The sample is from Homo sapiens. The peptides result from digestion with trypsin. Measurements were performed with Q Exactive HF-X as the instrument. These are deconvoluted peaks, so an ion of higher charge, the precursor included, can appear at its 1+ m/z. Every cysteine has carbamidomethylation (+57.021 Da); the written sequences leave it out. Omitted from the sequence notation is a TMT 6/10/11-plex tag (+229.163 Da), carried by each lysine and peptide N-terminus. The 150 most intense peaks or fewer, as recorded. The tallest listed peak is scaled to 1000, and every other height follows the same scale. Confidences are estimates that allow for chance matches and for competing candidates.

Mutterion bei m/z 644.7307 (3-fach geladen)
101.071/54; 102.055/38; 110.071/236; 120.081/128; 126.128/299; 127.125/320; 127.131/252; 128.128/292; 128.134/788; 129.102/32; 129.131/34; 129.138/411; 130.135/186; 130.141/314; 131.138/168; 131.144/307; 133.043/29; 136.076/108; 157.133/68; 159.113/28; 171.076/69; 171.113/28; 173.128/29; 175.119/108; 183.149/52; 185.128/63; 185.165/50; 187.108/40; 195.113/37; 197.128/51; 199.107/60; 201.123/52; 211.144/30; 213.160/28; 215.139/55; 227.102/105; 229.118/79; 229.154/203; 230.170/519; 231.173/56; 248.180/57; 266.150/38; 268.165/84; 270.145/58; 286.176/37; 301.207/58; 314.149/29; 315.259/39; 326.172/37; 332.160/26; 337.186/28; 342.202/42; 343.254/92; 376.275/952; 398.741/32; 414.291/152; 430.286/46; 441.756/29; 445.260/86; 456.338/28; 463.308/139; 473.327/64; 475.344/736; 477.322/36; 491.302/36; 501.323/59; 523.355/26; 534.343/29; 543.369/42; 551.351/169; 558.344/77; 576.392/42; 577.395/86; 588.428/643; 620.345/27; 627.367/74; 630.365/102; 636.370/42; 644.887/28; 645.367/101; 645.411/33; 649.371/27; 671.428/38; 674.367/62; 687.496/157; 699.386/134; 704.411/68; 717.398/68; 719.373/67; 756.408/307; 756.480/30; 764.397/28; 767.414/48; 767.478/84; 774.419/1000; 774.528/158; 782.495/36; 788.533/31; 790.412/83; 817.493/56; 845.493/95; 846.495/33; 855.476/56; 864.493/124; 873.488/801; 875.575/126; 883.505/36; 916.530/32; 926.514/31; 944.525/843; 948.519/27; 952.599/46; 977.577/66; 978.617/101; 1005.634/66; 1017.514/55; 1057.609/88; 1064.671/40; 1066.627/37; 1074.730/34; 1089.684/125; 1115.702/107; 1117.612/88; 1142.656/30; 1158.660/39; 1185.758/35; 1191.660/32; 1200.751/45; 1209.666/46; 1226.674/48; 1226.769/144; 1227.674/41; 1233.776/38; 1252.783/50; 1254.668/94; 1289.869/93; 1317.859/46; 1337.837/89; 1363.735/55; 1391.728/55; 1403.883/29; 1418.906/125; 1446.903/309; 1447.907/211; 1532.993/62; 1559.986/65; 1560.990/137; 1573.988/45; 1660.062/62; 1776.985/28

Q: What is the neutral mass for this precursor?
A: Taking the proton mass 1.00728 off the m/z and then multiplying by 3 gives 1931.170 Da.

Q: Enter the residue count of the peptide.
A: Residue count: 15.

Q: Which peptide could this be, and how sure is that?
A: AISESGVALTSVLVK, probability 99%

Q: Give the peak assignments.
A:
imm. E	102.055
tag reporter	126.128
tag reporter	127.125
tag reporter	127.131
tag reporter	128.128
tag reporter	128.134
tag reporter	129.131
tag reporter	129.138
tag reporter	130.135
tag reporter	130.141
tag reporter	131.138
tag reporter	131.144
AL-CO internal	157.133
SV-CO internal	159.113
VA internal	171.113
IS-CO internal	173.128
AL internal	185.128
VL-CO internal	185.165
SV internal	187.108
LT-H2O internal	197.128
IS internal	201.123
VL internal	213.160
LT internal	215.139
intact tag	230.170
intact tag 13C	231.173
ALT-H2O internal	268.165
ALT internal	286.176
b(1)	301.207
y(1)	376.275
b(2)	414.291
a(3)	473.327
y(2)	475.344
b(3)	501.323
y(3)	588.428
b(4)	630.365
y(4)	687.496
b(5)-H2O	699.386
b(5)	717.398
b(6)-H2O	756.408
b(6)	774.419
y(5)	774.528
a(7)	845.493
a(7) 13C	846.495
b(7)-H2O	855.476
b(7)	873.488
y(6)	875.575
a(8)	916.530
b(8)-H2O	926.514
b(8)	944.525
b(9)	1057.609
b(10)	1158.660

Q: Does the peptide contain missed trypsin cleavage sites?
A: There are none.

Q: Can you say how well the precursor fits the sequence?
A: Calc. m/z 644.7309, error -0.3 ppm.

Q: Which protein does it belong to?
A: Liver carboxylesterase 1 (CES1, P23141), residues 243 to 257 (other genes whose proteins hold it: 1).

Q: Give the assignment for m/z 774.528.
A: The peak at m/z 774.528 is the ion y(5), which here means the last 5 residues (SVLVK), charge 1+.